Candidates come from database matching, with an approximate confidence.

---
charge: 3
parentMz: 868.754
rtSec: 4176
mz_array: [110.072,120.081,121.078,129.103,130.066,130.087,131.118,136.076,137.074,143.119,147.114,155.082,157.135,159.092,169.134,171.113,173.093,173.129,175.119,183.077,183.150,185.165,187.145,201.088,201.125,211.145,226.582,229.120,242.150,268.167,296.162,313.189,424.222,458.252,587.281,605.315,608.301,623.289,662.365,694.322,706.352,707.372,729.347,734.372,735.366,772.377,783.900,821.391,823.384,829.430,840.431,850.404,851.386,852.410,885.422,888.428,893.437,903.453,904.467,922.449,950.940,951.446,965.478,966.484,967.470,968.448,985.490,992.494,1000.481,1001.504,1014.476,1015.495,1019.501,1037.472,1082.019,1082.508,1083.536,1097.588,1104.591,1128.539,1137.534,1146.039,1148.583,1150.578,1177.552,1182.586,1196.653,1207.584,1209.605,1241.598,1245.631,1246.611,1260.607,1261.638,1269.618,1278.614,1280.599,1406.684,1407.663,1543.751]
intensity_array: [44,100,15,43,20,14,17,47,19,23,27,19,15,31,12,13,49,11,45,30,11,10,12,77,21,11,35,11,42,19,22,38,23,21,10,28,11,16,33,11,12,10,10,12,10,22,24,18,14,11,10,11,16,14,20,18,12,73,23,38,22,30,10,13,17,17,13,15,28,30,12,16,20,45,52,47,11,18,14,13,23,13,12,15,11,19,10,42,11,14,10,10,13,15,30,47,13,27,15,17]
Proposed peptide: EALQYVDELHQAGIDTSEFPWR, 99%
PTMs: none | Elemental formula: C117H170N30O38 | Share of listed intensity explained: 51% | Bond coverage: 16 of 21 | Stretches of unproven order: E1-A2, Y5-V6, E8-L9, G13-I14, P20-W21
Matched peaks:
imm. F 120.081
b2 201.088
y18^2 1082.019
a2 173.093
y11 1278.614
imm. Y 136.076
y8 1037.472
y1 175.119
imm. H 110.072
internal LQ 242.150
y10 1207.584
y7 922.449
internal ALQ 313.189
imm. W 159.092
b2-H2O 183.077
y16^2 M+1 951.446
b18^2 1000.481
y4 605.315
y12 1406.684
y19-NH3^2 1137.534
b4-H2O 424.222
internal GI-CO 143.119
y13^2 772.377
b3-H2O 296.162
y16^2 950.940
internal ID-CO 201.125
y3 458.252
y6 821.391
y13 1543.751
y19^2 1146.039
y11-H2O 1260.607
internal GI 171.113
y5 734.372
y15^2 893.437
internal ID 229.120
b5-H2O 587.281

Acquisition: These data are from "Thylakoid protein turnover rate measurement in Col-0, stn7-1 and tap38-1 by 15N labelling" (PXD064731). Biological source: Arabidopsis thaliana. Thylakoid proteins reduced (TCEP), alkylated (iodoacetamide), trypsin in-solution digest, C18 desalting; nano-LC (Ultimate 3000, PepMap C18) on Orbitrap Exploris 240 with a long acetonitrile gradient; 15N metabolic labelling for turnover. Recorded for this sample: strain: Col-0; genotype: wild type; treatment: 15N metabolic labelling. Protease used: trypsin. MS2 spectra: HCD, acquired on Orbitrap Exploris 240.